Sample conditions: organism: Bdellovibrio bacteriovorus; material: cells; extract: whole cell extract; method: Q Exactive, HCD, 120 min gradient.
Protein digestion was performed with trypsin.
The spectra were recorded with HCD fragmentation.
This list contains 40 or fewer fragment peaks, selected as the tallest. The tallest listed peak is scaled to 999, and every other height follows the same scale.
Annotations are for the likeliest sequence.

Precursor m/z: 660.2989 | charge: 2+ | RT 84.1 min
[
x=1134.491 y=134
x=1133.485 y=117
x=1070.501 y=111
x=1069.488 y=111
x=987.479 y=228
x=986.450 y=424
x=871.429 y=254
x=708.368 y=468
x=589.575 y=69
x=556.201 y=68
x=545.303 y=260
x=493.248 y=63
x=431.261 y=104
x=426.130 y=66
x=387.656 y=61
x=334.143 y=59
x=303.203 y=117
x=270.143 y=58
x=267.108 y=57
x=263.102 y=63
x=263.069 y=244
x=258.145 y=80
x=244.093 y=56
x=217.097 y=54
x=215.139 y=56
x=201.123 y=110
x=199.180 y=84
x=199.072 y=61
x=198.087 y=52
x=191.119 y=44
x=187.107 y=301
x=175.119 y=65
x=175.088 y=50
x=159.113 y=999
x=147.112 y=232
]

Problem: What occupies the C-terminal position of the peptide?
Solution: Lysine, K.

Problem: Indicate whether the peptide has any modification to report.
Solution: Yes, specifically oxidation on M3.

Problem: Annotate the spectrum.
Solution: 159.11 = a2+, 708.37 = y6+, 986.45 = y8+, 187.11 = b2+, 545.30 = y5+, 871.43 = y7+, 263.07 = internal-M[+15.9949]D, 147.11 = y1+, 1134.49 = y9+ isotope, 1133.49 = y9+, 303.20 = y3+, 1069.49 = y9-CH4SO+, 431.26 = y4+, 556.20 = internal-DYYN, 426.13 = internal-M[+15.9949]DY, 334.14 = b3+, 270.14 = b3-CH4SO+

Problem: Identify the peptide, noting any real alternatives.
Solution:
* SVM[+15.9949]DYYNQGVK - 99%

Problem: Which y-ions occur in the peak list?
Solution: y1, y3, y4, y5, y6, y7, y8 and y9.

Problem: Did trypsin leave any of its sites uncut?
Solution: There are none.

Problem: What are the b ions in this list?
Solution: b2 and b3.

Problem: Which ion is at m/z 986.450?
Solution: For m/z 986.450, the assignment is y8+: the last 8 residues (DYYNQGVK), charge 1+.